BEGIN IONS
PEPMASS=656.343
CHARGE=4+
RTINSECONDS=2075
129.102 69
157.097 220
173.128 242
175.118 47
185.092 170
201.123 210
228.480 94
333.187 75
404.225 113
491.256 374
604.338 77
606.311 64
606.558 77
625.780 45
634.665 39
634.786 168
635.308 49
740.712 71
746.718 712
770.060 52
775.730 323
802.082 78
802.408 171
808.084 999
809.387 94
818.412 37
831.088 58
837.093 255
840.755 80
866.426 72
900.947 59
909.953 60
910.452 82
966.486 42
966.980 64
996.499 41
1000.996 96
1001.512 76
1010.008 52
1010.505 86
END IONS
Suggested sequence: LSPSPSSRVTVSRATSSSSGSLSATGR
Estimated probability: 90%
Formula: C105H184N36O42
Monoisotopic mass: 2621.3369 Da
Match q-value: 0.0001
Protein's organism: Homo sapiens
Neutral mass: 2621.343 Da
Fragment matches: 157.10 int. SP-CO | 173.13 a2 | 175.12 y1 | 185.09 int. SP | 201.12 b2 | 333.19 y3 | 404.23 y4 | 491.26 y5 | 604.34 y6 | 606.31 y25^4+ | 606.56 y25^4+ isotope | 746.72 y23^3+ | 775.73 y24^3+ | 808.08 y25^3+ | 837.09 y26^3+ | 966.49 b20^2+ | 966.98 b20^2+ isotope | 1001.00 b21-H2O^2+ | 1010.01 b21^2+ | 1010.51 b21^2+ isotope

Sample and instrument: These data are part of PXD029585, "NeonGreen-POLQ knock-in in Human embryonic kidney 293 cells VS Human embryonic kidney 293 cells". Derived from Homo sapiens. Sample conditions: strain: HEK-293T; material: nuclear extract; extract: mNeonGreen-Trap immunoprecipitation. The digesting enzyme was trypsin. The instrument in this experiment was Orbitrap Exploris 480; ions were fragmented by HCD.